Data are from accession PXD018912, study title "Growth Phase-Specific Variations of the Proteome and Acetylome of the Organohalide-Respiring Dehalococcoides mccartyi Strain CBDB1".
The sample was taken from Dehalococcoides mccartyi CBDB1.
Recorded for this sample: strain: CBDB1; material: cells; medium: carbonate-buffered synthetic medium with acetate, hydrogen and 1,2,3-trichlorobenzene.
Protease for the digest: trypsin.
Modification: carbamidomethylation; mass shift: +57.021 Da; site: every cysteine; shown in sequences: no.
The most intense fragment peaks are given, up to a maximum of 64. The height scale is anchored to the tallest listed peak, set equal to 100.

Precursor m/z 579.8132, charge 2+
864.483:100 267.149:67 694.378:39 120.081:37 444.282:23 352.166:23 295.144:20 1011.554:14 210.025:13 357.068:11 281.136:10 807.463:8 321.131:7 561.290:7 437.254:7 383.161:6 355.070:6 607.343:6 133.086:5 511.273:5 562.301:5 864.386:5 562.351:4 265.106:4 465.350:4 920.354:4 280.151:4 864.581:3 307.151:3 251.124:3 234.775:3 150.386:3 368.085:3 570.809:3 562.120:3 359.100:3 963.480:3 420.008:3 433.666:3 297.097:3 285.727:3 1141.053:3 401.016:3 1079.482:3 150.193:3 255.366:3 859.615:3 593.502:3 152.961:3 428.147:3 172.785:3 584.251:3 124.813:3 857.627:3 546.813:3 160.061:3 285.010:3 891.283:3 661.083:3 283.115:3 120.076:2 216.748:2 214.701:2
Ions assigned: 444.28 y(4)+, 607.34 y(5)+, 694.38 y(6)+, 807.46 y(7)+, 864.48 y(8)+, 1011.55 y(9)+, 295.14 b(2)+, 352.17 b(3)+, 267.15 a(2)+, 570.81 precursor-H2O++, 120.08 imm. F
Proposed sequence: FFGISYPTVK (99%)
Calculated monoisotopic mass: 1157.6121 Da
Precursor error: -0.2 ppm
Intensity explained: 62%
Cleavages seen: 6 of 9
Taxon: Dehalococcoides mccartyi
Observed mass: 1157.612 Da
Order not fixed by the main ion series: P7-K10